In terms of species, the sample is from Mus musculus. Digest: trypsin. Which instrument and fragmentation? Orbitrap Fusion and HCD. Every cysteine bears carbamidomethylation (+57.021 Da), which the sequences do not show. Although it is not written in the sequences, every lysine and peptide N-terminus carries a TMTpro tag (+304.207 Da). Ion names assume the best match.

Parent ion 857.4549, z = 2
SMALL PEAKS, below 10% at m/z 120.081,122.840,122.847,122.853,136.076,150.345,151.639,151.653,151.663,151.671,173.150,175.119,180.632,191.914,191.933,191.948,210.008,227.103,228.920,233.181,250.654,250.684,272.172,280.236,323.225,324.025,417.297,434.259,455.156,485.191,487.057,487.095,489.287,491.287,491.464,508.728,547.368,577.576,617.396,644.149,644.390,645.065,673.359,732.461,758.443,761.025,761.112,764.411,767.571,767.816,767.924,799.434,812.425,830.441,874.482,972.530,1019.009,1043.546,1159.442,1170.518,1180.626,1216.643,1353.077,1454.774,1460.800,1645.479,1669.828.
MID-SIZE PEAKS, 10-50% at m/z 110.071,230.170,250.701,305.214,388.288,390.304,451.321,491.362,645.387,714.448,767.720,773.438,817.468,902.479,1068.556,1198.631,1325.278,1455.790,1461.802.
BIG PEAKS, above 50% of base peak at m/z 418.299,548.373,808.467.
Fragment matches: y(1) +K 451.321 | y(2) +P 548.373 | y(4) +PS[Phospho] 812.425 | b(1) +L 418.299 | b(3) +PE 644.390 | b(4) +E 773.438 | b(5) +E 902.479 | y(3)-H3PO4 617.396 | y(4)-H3PO4 714.448 | y(6)-H3PO4 972.530 | y(8)-H3PO4 1198.631 | b(7)-H3PO4 1068.556 | a(1) 390.304 | a(5) 874.482 | parent-H3PO4++ 808.467 | PE internal 227.103 | PEEE internal 485.191 | tag ion 305.214
Likeliest peptide: LPEEEPS[Phospho]PK
Estimated probability: 0.99
PTMs: phosphorylation on S7 | Formula: C61[13C]14H123N12[15N]4O26P | Calculated mass: 1712.8883 Da | Mass error: +4.0 ppm | Matched intensity: 47% | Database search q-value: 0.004 | Taxon: Mus musculus | Order taken from the database: P2-E3, P6-S7